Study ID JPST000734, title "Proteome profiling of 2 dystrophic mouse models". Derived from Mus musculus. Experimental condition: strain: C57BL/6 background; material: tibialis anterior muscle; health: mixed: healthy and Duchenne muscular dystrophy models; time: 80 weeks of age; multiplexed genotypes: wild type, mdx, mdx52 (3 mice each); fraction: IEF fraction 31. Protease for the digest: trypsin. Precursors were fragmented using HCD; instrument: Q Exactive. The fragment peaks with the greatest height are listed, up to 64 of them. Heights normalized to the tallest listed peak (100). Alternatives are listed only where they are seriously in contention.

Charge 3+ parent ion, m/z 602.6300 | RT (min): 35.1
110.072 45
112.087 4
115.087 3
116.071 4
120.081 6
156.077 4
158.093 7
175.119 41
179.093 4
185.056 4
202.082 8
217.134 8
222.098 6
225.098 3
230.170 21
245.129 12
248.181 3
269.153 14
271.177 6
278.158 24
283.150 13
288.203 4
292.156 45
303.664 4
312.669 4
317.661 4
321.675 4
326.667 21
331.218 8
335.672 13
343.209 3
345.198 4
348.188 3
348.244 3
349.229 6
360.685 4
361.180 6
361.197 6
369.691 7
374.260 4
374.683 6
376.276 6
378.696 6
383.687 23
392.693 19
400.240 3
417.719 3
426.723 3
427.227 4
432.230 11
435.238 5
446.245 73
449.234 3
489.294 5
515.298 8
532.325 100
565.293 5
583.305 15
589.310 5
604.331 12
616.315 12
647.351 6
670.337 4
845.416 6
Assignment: (+229.16)-TN(+0.98)HSNIM(+15.99)DDPFIR - confident
Modified residues: a TMT 6/10/11-plex tag on the N-terminus, deamidation on N2 and oxidation on M7 | Cleavages seen: 10 of 12 | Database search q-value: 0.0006 | Species: Mus musculus
Peak identities: 110.072 = immonium H, 112.087 = immonium R-NH3, 120.081 = immonium F, 158.093 = y1-NH3, 175.119 = y1, 202.082 = internal SN, 217.134 = internal PF-CO, 225.098 = internal HS, 230.170 = cleaved tag, 245.129 = internal PF, 271.177 = y2-NH3, 283.150 = b3-H2O 2+, 288.203 = y2, 292.156 = b3 2+, 326.667 = b4-H2O 2+, 331.218 = b1, 335.672 = b4 2+, 383.687 = b5-H2O 2+, 392.693 = b5 2+, 446.245 = b2, 449.234 = b6 2+, 515.298 = y4-NH3, 532.325 = y4, 565.293 = b3-H2O, 583.305 = b3, 647.351 = y5, 670.337 = b4, 845.416 = y7-CH4SO